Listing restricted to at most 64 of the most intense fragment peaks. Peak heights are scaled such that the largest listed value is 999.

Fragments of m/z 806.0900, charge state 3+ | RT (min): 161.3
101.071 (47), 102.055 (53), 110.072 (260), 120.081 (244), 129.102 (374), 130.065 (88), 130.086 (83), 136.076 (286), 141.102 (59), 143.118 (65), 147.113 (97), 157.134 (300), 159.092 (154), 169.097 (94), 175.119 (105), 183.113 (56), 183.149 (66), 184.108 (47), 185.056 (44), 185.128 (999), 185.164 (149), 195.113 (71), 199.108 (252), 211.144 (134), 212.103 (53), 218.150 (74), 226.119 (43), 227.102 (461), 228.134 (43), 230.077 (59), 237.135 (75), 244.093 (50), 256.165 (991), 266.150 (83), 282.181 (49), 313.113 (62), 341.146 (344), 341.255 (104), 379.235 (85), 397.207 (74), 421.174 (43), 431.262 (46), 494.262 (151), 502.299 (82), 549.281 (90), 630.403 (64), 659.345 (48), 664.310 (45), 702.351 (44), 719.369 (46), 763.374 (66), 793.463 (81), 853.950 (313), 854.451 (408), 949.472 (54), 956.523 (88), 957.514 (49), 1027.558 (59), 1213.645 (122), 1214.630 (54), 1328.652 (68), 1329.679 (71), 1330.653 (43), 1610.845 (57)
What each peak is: y1 +K = 147.11; y2 +A = 218.15; y4 +NV = 431.26; y5 +A = 502.30; y7 +YK = 793.46; y8 +Y = 956.52; y9 +A = 1027.56; y10 +W = 1213.65; y11 +D = 1328.65; y15²⁺ = 853.95; b2 +LA = 185.13; b3 +A = 256.17; y1-H2O = 129.10; y1-NH3 = 130.09; b10-H2O = 957.51; b17-NH3²⁺ = 949.47; a2 = 157.13; internal PA-CO = 141.10; internal PA = 169.10; internal LP-CO = 183.15; internal PP = 195.11; internal PE-CO = 199.11; internal LP = 211.14; internal PE = 227.10; internal PPA = 266.15; internal ALP = 282.18; internal PPAI = 379.24; internal PAID = 397.21; internal PPAID = 494.26; imm(E) = 102.06; imm(Y) = 136.08; imm(W) = 159.09; y15²⁺ iso1 = 854.45
Likeliest peptide: LAALPEN(deam)PPAIDWAYYKANVAK (confidence 0.95)
Mods: deamidation on N7
Chemical formula: C114H170N26O32
Theoretical neutral mass: 2415.2474 Da
Precursor error: +0.3 ppm
Source protein: ATP synthase peripheral stalk subunit d, mitochondrial (ATP5PD, O75947)
Organism: Homo sapiens

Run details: Sample species: Homo sapiens. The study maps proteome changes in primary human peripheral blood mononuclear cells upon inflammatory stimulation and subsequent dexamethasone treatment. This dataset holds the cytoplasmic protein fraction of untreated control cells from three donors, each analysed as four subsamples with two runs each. Sample conditions: material: peripheral blood mononuclear cells; treatment: untreated control; extract: cytoplasmic proteins; method: LC-MS/MS, Q Exactive. Protein cleavage by trypsin. Fragmentation method: HCD.